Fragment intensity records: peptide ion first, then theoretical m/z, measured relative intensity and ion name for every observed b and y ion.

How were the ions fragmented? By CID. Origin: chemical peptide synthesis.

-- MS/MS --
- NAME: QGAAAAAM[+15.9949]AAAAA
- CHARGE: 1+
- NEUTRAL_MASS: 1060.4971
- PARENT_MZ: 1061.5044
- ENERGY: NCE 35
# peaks
x=521.239; h=0.020; id=y6
x=541.273; h=0.020; id=b7
x=592.276; h=0.020; id=y7
x=688.308; h=0.050; id=b8
x=759.345; h=0.110; id=b9
x=805.387; h=0.010; id=y10
x=830.383; h=0.270; id=b10
x=901.420; h=0.460; id=b11
x=972.457; h=1.000; id=b12

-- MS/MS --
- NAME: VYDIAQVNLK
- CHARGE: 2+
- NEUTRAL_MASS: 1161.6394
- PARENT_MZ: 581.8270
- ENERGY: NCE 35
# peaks
x=260.197; h=0.040; id=y2
x=263.139; h=0.270; id=b2
x=374.240; h=0.250; id=y3
x=378.166; h=0.510; id=b3
x=393.248; h=0.010; id=y7^2
x=450.761; h=0.020; id=y8^2
x=473.308; h=0.260; id=y4
x=491.250; h=0.260; id=b4
x=532.293; h=0.110; id=y9^2
x=562.287; h=0.230; id=b5
x=601.367; h=0.400; id=y5
x=672.404; h=0.970; id=y6
x=690.346; h=0.140; id=b6
x=785.488; h=0.310; id=y7
x=789.414; h=0.160; id=b7
x=900.515; h=1.000; id=y8
x=903.457; h=0.050; id=b8
x=1016.541; h=0.120; id=b9
x=1063.578; h=0.040; id=y9

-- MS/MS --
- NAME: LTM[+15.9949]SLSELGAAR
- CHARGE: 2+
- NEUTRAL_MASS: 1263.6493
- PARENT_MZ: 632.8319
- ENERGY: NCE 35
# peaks
x=215.139; h=0.020; id=b2
x=246.156; h=0.080; id=y2
x=317.193; h=0.100; id=y3
x=362.174; h=0.030; id=b3
x=374.215; h=0.380; id=y4
x=449.206; h=0.050; id=b4
x=487.299; h=0.230; id=y5
x=525.766; h=0.570; id=y10^2
x=562.291; h=0.270; id=b5
x=576.290; h=0.180; id=y11^2
x=616.341; h=0.240; id=y6
x=649.323; h=0.040; id=b6
x=703.373; h=1.000; id=y7
x=778.365; h=0.070; id=b7
x=816.457; h=0.130; id=y8
x=891.449; h=0.120; id=b8
x=903.489; h=0.280; id=y9
x=948.471; h=0.050; id=b9
x=1019.508; h=0.050; id=b10
x=1050.525; h=0.110; id=y10
x=1090.545; h=0.050; id=b11

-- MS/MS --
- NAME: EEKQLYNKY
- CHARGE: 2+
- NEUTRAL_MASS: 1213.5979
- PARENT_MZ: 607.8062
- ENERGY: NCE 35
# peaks
x=182.081; h=0.100; id=y1
x=258.127; h=0.020; id=b4^2
x=259.092; h=0.050; id=b2
x=294.145; h=0.010; id=y4^2
x=310.176; h=0.190; id=y2
x=387.187; h=0.060; id=b3
x=396.200; h=0.040; id=b6^2
x=414.716; h=0.050; id=y6^2
x=424.219; h=0.230; id=y3
x=453.222; h=0.090; id=b7^2
x=478.764; h=0.600; id=y7^2
x=515.246; h=0.410; id=b4
x=517.269; h=1.000; id=b8^2
x=543.285; h=0.740; id=y8^2
x=587.282; h=0.730; id=y4
x=628.330; h=0.080; id=b5
x=700.366; h=0.270; id=y5
x=791.393; h=0.090; id=b6
x=828.425; h=0.250; id=y6
x=905.436; h=0.250; id=b7
x=956.520; h=0.130; id=y7
x=1033.531; h=0.090; id=b8
x=1085.563; h=0.010; id=y8

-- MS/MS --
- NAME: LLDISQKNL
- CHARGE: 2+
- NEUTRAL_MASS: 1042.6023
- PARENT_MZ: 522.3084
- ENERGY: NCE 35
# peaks
x=227.175; h=0.342; id=b2
x=246.145; h=0.098; id=y2
x=251.653; h=0.024; id=y4^2
x=295.169; h=0.219; id=y5^2
x=342.202; h=0.463; id=b3
x=374.240; h=0.146; id=y3
x=399.740; h=0.122; id=b7^2
x=409.224; h=0.293; id=y7^2
x=455.286; h=0.317; id=b4
x=456.761; h=0.537; id=b8^2
x=465.766; h=0.219; id=y8^2
x=502.298; h=0.171; id=y4
x=542.318; h=0.073; id=b5
x=589.330; h=0.708; id=y5
x=670.377; h=0.122; id=b6
x=702.414; h=0.219; id=y6
x=798.472; h=0.342; id=b7
x=817.441; h=1.000; id=y7
x=912.515; h=0.219; id=b8
x=930.525; h=0.073; id=y8

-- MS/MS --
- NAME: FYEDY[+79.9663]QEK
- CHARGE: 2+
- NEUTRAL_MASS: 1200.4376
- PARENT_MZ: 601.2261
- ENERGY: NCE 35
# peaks
x=276.155; h=0.020; id=y2
x=311.139; h=0.450; id=b2
x=404.214; h=0.030; id=y3
x=440.182; h=0.120; id=b3
x=446.160; h=0.030; id=y6^2
x=527.692; h=0.230; id=y7^2
x=555.209; h=0.190; id=b4
x=647.244; h=0.270; id=y4
x=762.271; h=0.550; id=y5
x=798.238; h=0.030; id=b5
x=891.313; h=1.000; id=y6
x=926.297; h=0.020; id=b6
x=1054.376; h=0.120; id=y7
x=1055.339; h=0.090; id=b7

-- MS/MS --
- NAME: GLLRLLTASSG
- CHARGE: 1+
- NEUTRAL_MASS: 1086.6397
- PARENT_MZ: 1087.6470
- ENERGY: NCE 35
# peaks
x=321.140; h=0.020; id=y4
x=422.188; h=0.050; id=y5
x=440.298; h=0.560; id=b4
x=535.272; h=0.100; id=y6
x=553.382; h=0.140; id=b5
x=648.356; h=0.050; id=y7
x=666.466; h=0.260; id=b6
x=767.514; h=0.150; id=b7
x=804.457; h=0.370; id=y8
x=838.551; h=0.360; id=b8
x=917.541; h=0.350; id=y9
x=925.583; h=0.300; id=b9
x=1012.615; h=1.000; id=b10
x=1030.625; h=0.570; id=y10

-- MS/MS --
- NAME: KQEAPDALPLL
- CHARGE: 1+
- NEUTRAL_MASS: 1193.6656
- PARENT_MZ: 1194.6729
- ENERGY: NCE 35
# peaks
x=342.239; h=0.010; id=y3
x=457.241; h=0.020; id=b4
x=641.387; h=0.020; id=y6
x=669.320; h=0.150; id=b6
x=738.440; h=0.100; id=y7
x=740.357; h=0.080; id=b7
x=809.477; h=0.050; id=y8
x=853.441; h=1.000; id=b8
x=950.494; h=0.030; id=b9
x=1063.578; h=0.240; id=b10
x=1066.578; h=0.030; id=y10

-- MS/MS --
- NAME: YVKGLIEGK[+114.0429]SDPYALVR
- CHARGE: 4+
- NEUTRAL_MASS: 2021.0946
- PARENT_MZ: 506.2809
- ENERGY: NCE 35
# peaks
x=175.119; h=0.030; id=y1
x=194.139; h=0.030; id=y3^2
x=224.631; h=0.020; id=b4^2
x=229.658; h=0.090; id=y4^2
x=263.139; h=0.060; id=b2
x=274.187; h=0.170; id=y2
x=311.190; h=0.020; id=y5^2
x=337.715; h=0.130; id=b6^2
x=359.716; h=0.930; id=y6^2
x=368.213; h=0.020; id=b9^3
x=387.271; h=0.530; id=y3
x=388.212; h=0.190; id=y9^3
x=391.234; h=0.030; id=b3
x=397.224; h=0.030; id=b10^3
x=402.237; h=0.200; id=b7^2
x=407.219; h=0.030; id=y10^3
x=417.229; h=0.050; id=y7^2
x=430.747; h=0.040; id=b8^2
x=435.566; h=0.150; id=b11^3
x=448.255; h=0.020; id=b4
x=450.233; h=0.080; id=y11^3
x=458.309; h=1.000; id=y4
x=460.745; h=0.060; id=y8^2
x=467.917; h=0.160; id=b12^3
x=487.928; h=0.290; id=y12^3
x=522.272; h=0.280; id=b13^3
x=525.623; h=0.030; id=y13^3
x=544.630; h=0.030; id=y14^3
x=545.951; h=0.460; id=b14^3
x=551.816; h=0.150; id=b9^2
x=561.340; h=0.150; id=b5
x=581.814; h=0.080; id=y9^2
x=583.645; h=0.090; id=b15^3
x=587.328; h=0.140; id=y15^3
x=595.332; h=0.060; id=b10^2
x=610.325; h=0.540; id=y10^2
x=616.668; h=0.030; id=b16^3
x=620.351; h=0.050; id=y16^3
x=621.372; h=0.120; id=y5
x=652.846; h=0.640; id=b11^2
x=674.424; h=0.470; id=b6
x=701.372; h=0.230; id=b12^2
x=718.425; h=0.090; id=y6
x=731.388; h=0.020; id=y12^2
x=782.904; h=0.340; id=b13^2
x=787.930; h=0.020; id=y13^2
x=803.466; h=0.050; id=b7
x=816.441; h=0.010; id=y14^2
x=818.422; h=0.120; id=b14^2
x=833.452; h=0.020; id=y7
x=874.965; h=0.010; id=b15^2
x=920.484; h=0.010; id=y8

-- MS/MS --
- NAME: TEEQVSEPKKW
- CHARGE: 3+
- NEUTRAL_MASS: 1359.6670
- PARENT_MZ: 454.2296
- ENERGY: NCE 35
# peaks
x=231.098; h=0.120; id=b2
x=279.674; h=0.040; id=y4^2
x=360.140; h=0.010; id=b3
x=387.711; h=0.050; id=y6^2
x=437.245; h=0.040; id=y7^2
x=501.274; h=0.060; id=y8^2
x=558.340; h=0.030; id=y4
x=565.796; h=1.000; id=y9^2
x=578.796; h=0.010; id=b10^2
x=630.317; h=0.090; id=y10^2
x=774.414; h=0.010; id=y6

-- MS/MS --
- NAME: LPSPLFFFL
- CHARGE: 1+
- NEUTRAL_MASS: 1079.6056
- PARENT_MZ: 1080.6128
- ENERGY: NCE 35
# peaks
x=395.229; h=0.090; id=b4
x=426.239; h=0.060; id=y3
x=508.313; h=0.160; id=b5
x=573.307; h=0.090; id=y4
x=655.381; h=0.340; id=b6
x=783.444; h=0.900; id=y6
x=802.450; h=0.810; id=b7
x=870.476; h=0.130; id=y7
x=949.518; h=1.000; id=b8
x=967.529; h=0.260; id=y8

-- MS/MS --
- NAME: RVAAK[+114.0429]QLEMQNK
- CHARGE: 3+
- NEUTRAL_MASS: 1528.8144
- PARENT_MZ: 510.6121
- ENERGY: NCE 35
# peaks
x=147.113; h=0.010; id=y1
x=256.177; h=0.070; id=b2
x=261.156; h=0.120; id=y2
x=320.698; h=0.240; id=b5^2
x=327.214; h=0.280; id=b3
x=381.694; h=0.050; id=y6^2
x=384.727; h=0.280; id=b6^2
x=389.214; h=0.100; id=y3
x=398.251; h=0.530; id=b4
x=441.269; h=0.550; id=b7^2
x=445.724; h=0.060; id=y7^2
x=520.255; h=0.420; id=y4
x=566.793; h=0.090; id=y8^2
x=571.311; h=0.150; id=b9^2
x=602.311; h=0.050; id=y9^2
x=635.340; h=0.260; id=b10^2
x=637.830; h=0.030; id=y10^2
x=640.389; h=0.220; id=b5
x=649.297; h=1.000; id=y5
x=687.364; h=0.020; id=y11^2
x=692.362; h=0.200; id=b11^2
x=762.381; h=0.600; id=y6
x=768.448; h=0.090; id=b6
x=881.532; h=0.030; id=b7
x=890.440; h=0.130; id=y7
x=1010.574; h=0.020; id=b8